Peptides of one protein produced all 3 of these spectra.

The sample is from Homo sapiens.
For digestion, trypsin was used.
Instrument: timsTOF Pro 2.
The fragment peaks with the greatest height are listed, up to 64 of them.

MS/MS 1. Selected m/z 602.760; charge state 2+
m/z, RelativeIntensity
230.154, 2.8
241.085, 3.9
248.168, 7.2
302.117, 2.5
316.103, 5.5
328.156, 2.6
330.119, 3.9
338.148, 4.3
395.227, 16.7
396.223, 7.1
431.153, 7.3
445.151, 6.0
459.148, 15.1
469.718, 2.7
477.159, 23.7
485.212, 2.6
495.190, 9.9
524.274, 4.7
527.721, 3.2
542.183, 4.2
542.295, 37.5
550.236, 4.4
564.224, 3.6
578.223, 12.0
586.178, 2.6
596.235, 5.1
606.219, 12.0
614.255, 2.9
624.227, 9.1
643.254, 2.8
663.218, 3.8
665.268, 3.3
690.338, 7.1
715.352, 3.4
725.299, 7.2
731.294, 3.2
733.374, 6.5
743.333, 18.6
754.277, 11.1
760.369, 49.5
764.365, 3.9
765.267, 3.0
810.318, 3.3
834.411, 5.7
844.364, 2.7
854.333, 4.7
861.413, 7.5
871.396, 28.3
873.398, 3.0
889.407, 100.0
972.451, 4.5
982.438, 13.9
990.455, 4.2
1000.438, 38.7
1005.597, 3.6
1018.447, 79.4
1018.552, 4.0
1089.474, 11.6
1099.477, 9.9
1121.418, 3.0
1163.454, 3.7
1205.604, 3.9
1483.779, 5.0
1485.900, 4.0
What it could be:
- DAEEW[+31.9898]FFTK, 0.90
Peaks accounted for: {"y6": 889.407, "y7": 1018.447, "y5": 760.369, "y7-18": 1000.438, "y4": 542.295, "y6-18": 871.396, "internal EEW[+31.9898]": 477.159, "y5-17": 743.333, "y3": 395.227, "internal EEW[+31.9898]-18": 459.148, "y8": 1089.474, "internal EEW[+31.9898]F": 624.227, "b4": 445.151, "b5": 663.218, "internal W[+31.9898]FFT": 614.255, "y2-18": 230.154}

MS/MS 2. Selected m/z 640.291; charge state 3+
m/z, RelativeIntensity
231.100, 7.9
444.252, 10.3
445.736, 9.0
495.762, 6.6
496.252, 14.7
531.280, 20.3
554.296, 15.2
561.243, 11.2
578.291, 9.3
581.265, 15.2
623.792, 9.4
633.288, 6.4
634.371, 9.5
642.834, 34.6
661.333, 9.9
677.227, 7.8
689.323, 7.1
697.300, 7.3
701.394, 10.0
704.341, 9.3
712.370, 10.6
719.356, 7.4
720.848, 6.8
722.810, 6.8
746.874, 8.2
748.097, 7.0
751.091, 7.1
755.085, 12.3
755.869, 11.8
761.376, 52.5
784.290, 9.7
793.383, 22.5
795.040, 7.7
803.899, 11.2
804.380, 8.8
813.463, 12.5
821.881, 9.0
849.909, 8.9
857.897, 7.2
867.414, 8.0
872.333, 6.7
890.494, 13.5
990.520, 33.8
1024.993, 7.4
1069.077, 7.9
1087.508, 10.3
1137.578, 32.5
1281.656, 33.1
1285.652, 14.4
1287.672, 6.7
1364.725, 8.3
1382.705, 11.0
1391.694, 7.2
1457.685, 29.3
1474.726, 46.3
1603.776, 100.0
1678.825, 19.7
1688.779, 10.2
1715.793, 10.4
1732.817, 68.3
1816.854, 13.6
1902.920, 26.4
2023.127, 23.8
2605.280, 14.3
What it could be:
- DAEEW[+3.9949]FFTKTEELNR, 0.85
Peaks accounted for: {"y12": 1603.776, "y13": 1732.817, "y6": 761.376, "y11": 1474.726, "y10^2+": 642.834, "y8": 990.520, "y9": 1137.578, "y11-17": 1457.685, "y12-18^2+": 793.383, "y4": 531.280, "y13-17": 1715.793, "y13-18^2+": 857.897, "y8^2+": 495.762}

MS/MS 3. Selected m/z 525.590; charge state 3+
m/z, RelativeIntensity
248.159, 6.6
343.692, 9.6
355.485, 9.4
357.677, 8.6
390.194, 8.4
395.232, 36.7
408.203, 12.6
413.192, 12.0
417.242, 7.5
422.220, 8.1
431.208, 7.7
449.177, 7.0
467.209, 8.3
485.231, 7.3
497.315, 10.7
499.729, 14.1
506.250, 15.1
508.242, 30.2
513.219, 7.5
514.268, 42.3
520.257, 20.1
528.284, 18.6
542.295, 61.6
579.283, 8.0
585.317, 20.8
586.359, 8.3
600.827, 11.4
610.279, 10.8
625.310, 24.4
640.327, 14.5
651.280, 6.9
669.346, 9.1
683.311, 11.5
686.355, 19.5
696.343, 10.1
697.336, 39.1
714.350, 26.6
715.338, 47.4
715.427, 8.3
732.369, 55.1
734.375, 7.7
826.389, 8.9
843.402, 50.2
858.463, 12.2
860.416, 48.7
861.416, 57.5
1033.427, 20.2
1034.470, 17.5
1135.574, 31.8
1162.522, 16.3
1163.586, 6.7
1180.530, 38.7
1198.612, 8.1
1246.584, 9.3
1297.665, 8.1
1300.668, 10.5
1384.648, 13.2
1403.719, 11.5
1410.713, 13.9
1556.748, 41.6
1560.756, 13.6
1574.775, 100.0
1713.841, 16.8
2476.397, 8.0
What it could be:
- NRKDAEEW[+3.9949]FFTK, 0.90
Peaks accounted for: {"y4": 542.295, "y6": 861.416, "y5": 732.369, "b7": 843.402, "y5-17": 715.338, "b4": 514.268, "b6-17": 697.336, "b9": 1180.530, "y3": 395.232, "b8-18^2+": 508.242, "b6": 714.350, "b5": 585.317, "a6": 686.355, "b9-18": 1162.522, "b7-18^2+": 413.192, "b6-18": 696.343, "b6^2+": 357.677, "y6^2+": 431.208, "y2": 248.159}

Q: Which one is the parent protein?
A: Keratin, type I cytoskeletal 14 (KRT14, P02533).

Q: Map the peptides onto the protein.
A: NRKDAEEWFFTK (298-309), DAEEWFFTK (301-309), DAEEWFFTKTEELNR (301-315).

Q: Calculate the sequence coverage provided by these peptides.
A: The peptides cover 18 of the 472 residues, i.e. 4%.